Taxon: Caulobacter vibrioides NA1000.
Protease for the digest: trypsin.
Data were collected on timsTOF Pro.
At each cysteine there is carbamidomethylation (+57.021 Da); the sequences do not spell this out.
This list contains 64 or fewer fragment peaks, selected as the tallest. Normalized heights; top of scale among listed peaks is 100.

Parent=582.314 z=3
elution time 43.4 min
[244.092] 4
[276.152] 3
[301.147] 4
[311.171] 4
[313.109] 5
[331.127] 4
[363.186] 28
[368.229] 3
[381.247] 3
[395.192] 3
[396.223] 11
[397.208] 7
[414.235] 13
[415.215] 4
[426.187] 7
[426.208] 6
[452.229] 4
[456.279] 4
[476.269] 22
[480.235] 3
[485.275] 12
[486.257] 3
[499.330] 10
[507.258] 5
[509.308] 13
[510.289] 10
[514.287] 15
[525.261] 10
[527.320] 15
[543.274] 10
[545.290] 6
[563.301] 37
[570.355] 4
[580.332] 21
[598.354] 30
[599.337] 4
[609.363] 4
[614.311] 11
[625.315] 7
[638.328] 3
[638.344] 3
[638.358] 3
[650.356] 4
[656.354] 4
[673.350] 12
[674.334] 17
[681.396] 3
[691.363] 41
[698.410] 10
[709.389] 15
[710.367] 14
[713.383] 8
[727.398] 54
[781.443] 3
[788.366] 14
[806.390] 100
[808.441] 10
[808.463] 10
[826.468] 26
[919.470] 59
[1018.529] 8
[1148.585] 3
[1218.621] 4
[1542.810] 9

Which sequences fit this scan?
LAQTLAEVIDQSISEK
How sure: 99%

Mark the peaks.
internal-DQ 244.092; y2 276.152; y3 363.186; y7-NH3++ 395.192; b4-H2O 396.223; b4-NH3 397.208; b4 414.235; internal-TLAE 415.215; y4 476.269; b5-H2O 509.308; b5-NH3 510.289; b5 527.320; y5-H2O 545.290; y5 563.301; b6 598.354; y6-H2O 673.350; y6-NH3 674.334; y6 691.363; b7-H2O 709.389; b7-NH3 710.367; b7 727.398; y7-H2O 788.366; y7 806.390; b8-H2O 808.463; b8 826.468; y8 919.470; y9 1018.529; y11 1218.621; y14-H2O 1542.810

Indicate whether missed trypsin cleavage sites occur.
Zero.

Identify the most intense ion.
m/z: 806.390 | Ion: y7 | Description: the last 7 residues (DQSISEK), charge 1+

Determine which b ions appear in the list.
b4, b5, b6, b7 and b8.

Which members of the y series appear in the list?
y2, y3, y4, y5, y6, y7, y8, y9 and y11.